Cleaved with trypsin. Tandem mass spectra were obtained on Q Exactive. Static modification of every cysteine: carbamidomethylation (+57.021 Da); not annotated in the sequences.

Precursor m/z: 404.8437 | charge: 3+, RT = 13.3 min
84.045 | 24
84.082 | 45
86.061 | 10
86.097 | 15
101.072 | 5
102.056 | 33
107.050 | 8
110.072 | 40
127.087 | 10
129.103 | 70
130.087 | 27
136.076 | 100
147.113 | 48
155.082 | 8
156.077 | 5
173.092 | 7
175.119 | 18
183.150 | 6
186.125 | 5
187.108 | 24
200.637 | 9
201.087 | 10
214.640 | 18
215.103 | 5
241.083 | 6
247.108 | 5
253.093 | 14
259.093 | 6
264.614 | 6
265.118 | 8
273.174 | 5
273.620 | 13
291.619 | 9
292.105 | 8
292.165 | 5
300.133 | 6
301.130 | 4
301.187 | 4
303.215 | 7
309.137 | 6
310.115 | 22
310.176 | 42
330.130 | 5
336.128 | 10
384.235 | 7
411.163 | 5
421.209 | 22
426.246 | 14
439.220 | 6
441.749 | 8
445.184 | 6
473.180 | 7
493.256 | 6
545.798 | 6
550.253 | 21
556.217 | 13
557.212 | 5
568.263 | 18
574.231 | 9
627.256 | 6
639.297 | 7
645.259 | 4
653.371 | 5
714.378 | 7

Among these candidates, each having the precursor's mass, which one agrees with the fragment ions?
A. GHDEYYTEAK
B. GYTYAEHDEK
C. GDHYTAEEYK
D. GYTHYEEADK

Answer: C

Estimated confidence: confident
Peak labels:
mz,ion
136.076,immonium Y
129.103,y(1)-H2O
147.113,y(1)
84.082,immonium K-NH3
310.176,y(2)
110.072,immonium H
102.056,immonium E
130.087,y(1)-NH3
84.045,immonium E-H2O
310.115,b(3)
421.209,y(3)-H2O
550.253,y(4)-H2O
568.263,y(4)
253.093,int. DH
556.217,b(5)-H2O
201.087,int. AE
574.231,b(5)
292.105,b(3)-H2O
265.118,int. YT
155.082,int. TA-H2O
473.180,b(4)
639.297,y(5)
173.092,int. TA
259.093,int. EE
241.083,int. EE-H2O
445.184,a(4)
439.220,y(3)
627.256,b(6)-H2O
247.108,int. YT-H2O
292.165,y(2)-H2O
330.130,int. AEE
301.130,int. HY
645.259,b(6)